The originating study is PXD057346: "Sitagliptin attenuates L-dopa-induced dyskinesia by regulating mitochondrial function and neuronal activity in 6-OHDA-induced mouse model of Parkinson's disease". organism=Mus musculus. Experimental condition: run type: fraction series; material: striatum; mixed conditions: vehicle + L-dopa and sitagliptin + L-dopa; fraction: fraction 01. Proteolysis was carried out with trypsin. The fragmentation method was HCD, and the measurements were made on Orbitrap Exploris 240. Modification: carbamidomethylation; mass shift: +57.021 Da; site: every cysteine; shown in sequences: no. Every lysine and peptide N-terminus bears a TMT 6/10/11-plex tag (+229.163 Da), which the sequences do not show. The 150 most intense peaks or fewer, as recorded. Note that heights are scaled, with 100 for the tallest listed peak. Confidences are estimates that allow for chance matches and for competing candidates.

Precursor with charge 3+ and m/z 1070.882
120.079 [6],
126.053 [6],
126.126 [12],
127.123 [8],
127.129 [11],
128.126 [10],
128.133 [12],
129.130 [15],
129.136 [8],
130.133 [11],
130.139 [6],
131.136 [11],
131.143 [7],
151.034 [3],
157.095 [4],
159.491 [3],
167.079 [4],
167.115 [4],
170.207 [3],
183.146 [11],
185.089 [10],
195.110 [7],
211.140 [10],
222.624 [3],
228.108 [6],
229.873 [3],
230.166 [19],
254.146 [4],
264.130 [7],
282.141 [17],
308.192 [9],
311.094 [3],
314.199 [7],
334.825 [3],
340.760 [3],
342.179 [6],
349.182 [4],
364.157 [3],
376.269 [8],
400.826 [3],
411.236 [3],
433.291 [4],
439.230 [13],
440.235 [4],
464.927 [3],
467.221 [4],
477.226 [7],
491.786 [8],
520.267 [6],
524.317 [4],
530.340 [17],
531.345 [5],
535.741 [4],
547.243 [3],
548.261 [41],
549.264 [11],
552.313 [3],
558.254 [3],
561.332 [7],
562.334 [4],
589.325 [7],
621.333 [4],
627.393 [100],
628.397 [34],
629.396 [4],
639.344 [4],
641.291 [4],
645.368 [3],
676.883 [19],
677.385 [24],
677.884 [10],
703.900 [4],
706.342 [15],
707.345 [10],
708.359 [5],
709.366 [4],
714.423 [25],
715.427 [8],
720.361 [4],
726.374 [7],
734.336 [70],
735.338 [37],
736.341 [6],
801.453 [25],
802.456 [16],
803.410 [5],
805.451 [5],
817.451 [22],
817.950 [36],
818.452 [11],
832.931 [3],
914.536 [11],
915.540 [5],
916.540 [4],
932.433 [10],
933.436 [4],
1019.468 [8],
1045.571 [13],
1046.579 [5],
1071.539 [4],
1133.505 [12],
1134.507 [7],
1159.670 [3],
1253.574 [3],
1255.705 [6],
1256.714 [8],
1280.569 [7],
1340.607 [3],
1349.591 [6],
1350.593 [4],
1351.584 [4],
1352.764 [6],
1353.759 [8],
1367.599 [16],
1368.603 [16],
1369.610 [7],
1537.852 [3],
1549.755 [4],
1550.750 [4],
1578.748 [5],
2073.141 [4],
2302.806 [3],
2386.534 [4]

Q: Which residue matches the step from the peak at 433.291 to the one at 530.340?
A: A difference of 97.049 is observed; it matches proline (P), residue mass 97.053.

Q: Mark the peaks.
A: 376.27 = y1 +K | 433.29 = y2 +G | 530.34 = y3 +P | 627.39 = y4 +P | 314.20 = y4 2+ | 714.42 = y5 +S | 801.45 = y6 +S | 914.54 = y7 +I | 1045.57 = y8 +M | 1255.71 = y10 +PI | 1352.76 = y11 +P | 676.88 = y11 2+ | 817.45 = y14 2+ +PPS | 477.23 = b2 +SC | 548.26 = b3 +A | 734.34 = b4 +W | 932.43 = b6 +PT | 1019.47 = b7 +S | 1133.51 = b8 +N | 1280.57 = b9 +F | 1367.60 = b10 +S | 1349.59 = b10-H2O | 520.27 = a3 | 706.34 = a4 | 157.10 = int SP-CO | 167.08 = int SP-H2O | 167.12 = int PP-CO | 183.15 = int PL-CO | 185.09 = int SP | 195.11 = int PP | 211.14 = int PL | 264.13 = int PPS-H2O | 282.14 = int PPS | 308.19 = int PLP | 342.18 = int PIM | 439.23 = int PPIM | 547.24 = int PTSNF | 552.31 = int PPIMI | 589.33 = int PLPPSP | 639.34 = int PPIMIS | 120.08 = imm F | 230.17 = tag ion | 126.13 = reporter | 127.12 = reporter | 127.13 = reporter | 128.13 = reporter | 128.13 = reporter | 129.13 = reporter | 129.14 = reporter | 130.13 = reporter | 130.14 = reporter | 131.14 = reporter | 131.14 = reporter | 440.24 = int PPIM iso1 | 531.35 = y3 iso1 | 549.26 = b3 iso1 | 628.40 = y4 iso1 | 629.40 = y4 iso2 | 677.39 = y11 2+ iso1 | 677.88 = y11 2+ iso2 | 707.35 = a4 iso1 | 715.43 = y5 iso1 | 735.34 = b4 iso1 | 736.34 = b4 iso2 | 802.46 = y6 iso1 | 817.95 = y14 2+ iso1 | 818.45 = y14 2+ iso2 | 915.54 = y7 iso1 | 916.54 = y7 iso2 | 933.44 = b6 iso1 | 1046.58 = y8 iso1 | 1134.51 = b8 iso1 | 1256.71 = y10 iso1 | 1350.59 = b10-H2O iso1 | 1353.76 = y11 iso1 | 1368.60 = b10 iso1 | 1369.61 = b10 iso2

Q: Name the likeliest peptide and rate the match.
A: SCAWPTSNFSPLPPSPPIMISSPPGK
Est. probability: 0.99
Other contenders: n/a